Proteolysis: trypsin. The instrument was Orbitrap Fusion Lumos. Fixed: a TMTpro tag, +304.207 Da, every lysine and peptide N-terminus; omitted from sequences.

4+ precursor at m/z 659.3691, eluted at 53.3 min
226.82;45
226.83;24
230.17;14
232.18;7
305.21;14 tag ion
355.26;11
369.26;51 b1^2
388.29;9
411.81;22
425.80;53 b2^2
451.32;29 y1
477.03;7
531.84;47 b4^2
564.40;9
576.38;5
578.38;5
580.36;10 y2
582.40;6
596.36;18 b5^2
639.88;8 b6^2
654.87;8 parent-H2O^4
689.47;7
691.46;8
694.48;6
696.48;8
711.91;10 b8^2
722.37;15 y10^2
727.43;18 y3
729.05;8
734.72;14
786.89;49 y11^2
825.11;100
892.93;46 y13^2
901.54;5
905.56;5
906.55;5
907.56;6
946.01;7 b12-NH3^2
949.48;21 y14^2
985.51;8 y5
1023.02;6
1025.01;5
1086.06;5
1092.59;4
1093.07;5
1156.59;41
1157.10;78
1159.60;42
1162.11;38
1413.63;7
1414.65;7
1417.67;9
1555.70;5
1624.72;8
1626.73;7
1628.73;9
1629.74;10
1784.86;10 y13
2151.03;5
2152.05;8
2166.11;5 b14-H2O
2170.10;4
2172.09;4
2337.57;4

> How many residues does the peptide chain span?
It has 15 residues.

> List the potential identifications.
KLPDESSGAREEFEK, probability 99%

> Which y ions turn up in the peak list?
y1, y2, y3, y5, y10, y11, y13 and y14.

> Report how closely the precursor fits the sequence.
The error is -0.4 ppm, given a calculated m/z of 659.3693.

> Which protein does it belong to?
histidine kinase (Bd3367, Q6MI13), residues 219 to 233.

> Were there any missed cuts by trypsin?
2 found, after K1 and R10.